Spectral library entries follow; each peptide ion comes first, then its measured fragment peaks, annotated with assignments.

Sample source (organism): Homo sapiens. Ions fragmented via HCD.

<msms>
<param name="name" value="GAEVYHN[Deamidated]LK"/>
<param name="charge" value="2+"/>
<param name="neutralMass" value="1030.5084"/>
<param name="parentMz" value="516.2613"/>
<productMz>129.066 675.348 260.197 129.102 258.108 244.166 416.157 253.093 147.113 659.373 512.286 774.417 459.257 301.129 626.256 130.086 375.223 558.324 201.123 183.113 110.072 529.241 772.324 455.177 443.229 136.076 644.266 226.155 903.449 242.187 885.439 358.210 341.183 229.118 394.173 201.087 213.993 329.184 494.273 366.176 348.167 372.141 674.366 357.176 628.307 511.231 173.128 501.246 175.119 400.200 398.147 473.187 483.237 312.155 437.169 120.081 326.134 344.145 757.351 255.018 657.316 259.056 235.083 243.170</productMz>
<ab>1000 901 858 778 688 670 670 647 584 580 472 417 403 402 393 381 362 346 338 259 253 251 249 238 219 207 197 183 182 169 150 140 135 133 131 130 125 124 121 119 119 115 115 110 107 105 104 99 97 95 91 91 87 83 82 82 78 78 75 70 70 66 66 65</ab>
<annotation>"b2" "y5" "y2" "y1-H2O" "b3" "" "internal YHN[Deamidated]" "internal HN[Deamidated]" "y1" "" "y4" "y6" "" "internal YH" "" "y1-NH3" "y3" "" "internal EV-CO" "" "immonium H" "internal EVYH" "b7" "" "y7-H2O++" "immonium Y" "" "" "y7" "y2-H2O" "y7-H2O" "" "" "internal EV" "" "internal AE" "" "a4" "y4-H2O" "internal HN[Deamidated]L" "" "" "" "b4" "" "" "" "" "" "internal VYH" "" "" "" "" "" "" "" "" "" "" "" "" "" "y2-NH3"</annotation>
</msms>
Reliability: very strong

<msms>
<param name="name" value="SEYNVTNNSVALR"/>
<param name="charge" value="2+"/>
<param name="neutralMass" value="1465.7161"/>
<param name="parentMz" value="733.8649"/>
<productMz>874.473 378.202 773.426 973.543 1087.583 217.082 278.113 197.128 659.381 359.239 494.187 593.253 1250.643 189.086 175.119 380.144 356.193 552.314 328.197 257.123 169.133 545.339 458.308 377.181 857.450 1070.555 477.164 572.281 576.230 288.202 551.244 548.235 561.410 565.261 1233.607 553.311 561.499 449.171 453.246 554.265 250.118 449.236 617.312 524.319 956.516 569.260 885.447 443.191 476.175 742.380 856.463 186.124 955.540 1098.553 725.854 214.118 311.171 233.090 261.087 725.354 858.430 1068.262 661.373 281.151</productMz>
<ab>1000 482 276 263 232 200 184 143 136 112 109 106 96 88 83 77 76 75 67 66 65 62 54 48 46 45 44 43 43 39 38 37 35 35 35 31 27 27 20 20 19 19 19 19 18 18 17 17 17 17 17 16 16 16 16 16 15 15 15 15 14 13 13 13</ab>
<annotation>"y8" "" "y7" "y9" "y10" "b2" "internal YN" "" "y6" "y3" "b4" "b5" "y11" "a2" "y1" "b3" "" "" "" "" "" "y5" "y4" "internal YNV" "y8-NH3" "y10-NH3" "b4-NH3" "" "b5-NH3" "y2" "" "" "" "a5" "" "" "" "" "" "" "internal YN-CO" "" "y11-NH3++" "" "y9-NH3" "" "" "" "b4-H2O" "" "y8-H2O" "internal NV-CO" "" "" "p-NH3++ isotope" "internal NV" "" "" "" "p-NH3++" "" "" "" ""</annotation>
</msms>
Reliability: very strong